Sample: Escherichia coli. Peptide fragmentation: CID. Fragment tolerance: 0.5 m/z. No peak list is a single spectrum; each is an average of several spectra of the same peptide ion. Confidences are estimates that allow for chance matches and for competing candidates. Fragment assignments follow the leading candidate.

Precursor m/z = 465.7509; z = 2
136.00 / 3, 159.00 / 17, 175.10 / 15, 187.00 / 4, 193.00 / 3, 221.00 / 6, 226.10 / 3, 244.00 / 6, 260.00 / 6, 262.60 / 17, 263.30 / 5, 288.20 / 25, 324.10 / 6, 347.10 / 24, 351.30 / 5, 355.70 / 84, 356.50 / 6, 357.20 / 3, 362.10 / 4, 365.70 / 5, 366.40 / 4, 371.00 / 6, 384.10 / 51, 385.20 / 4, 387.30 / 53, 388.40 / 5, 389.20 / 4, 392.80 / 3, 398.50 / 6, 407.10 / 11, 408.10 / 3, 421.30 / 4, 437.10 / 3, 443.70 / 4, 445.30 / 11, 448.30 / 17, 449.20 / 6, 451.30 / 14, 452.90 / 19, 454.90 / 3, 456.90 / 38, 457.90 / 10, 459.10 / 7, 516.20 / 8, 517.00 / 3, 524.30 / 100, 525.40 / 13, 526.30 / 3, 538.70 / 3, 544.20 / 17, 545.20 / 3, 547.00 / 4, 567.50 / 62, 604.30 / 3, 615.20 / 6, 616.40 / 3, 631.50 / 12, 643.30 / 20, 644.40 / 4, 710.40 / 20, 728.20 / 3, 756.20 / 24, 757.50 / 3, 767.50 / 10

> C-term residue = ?
Residue: arginine (R).

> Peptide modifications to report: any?
None to report.

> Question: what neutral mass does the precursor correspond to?
By the relation M = (m/z − 1.00728) × 2, M is 929.487 Da.

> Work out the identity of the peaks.
y1: 175.10
y2: 288.20
y3: 387.30
y4: 524.30
y4++: 262.60
y5: 710.40
y5++: 355.70
y6: 767.50
y6++: 384.10
b2: 221.00
b3: 407.10
b4: 544.20
b5: 643.30
a2: 193.00
a4: 516.20
prec-H2O++: 456.90
imm W: 159.00
y3 M+1: 388.40
b3 M+1: 408.10
y4 M+1: 525.40
b4 M+1: 545.20
b5 M+1: 644.40

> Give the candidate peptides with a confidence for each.
#1 YGWHVIR (confidence 99%)

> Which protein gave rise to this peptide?
Transketolase 1 (tktA, P27302), residues 208 to 214.

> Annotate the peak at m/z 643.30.
m/z 643.30 is assigned as b5, that is, the first 5 residues (YGWHV), charge 1+.

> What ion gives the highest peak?
The ion at m/z 524.30 is y4, corresponding to the last 4 residues (HVIR), charge 1+.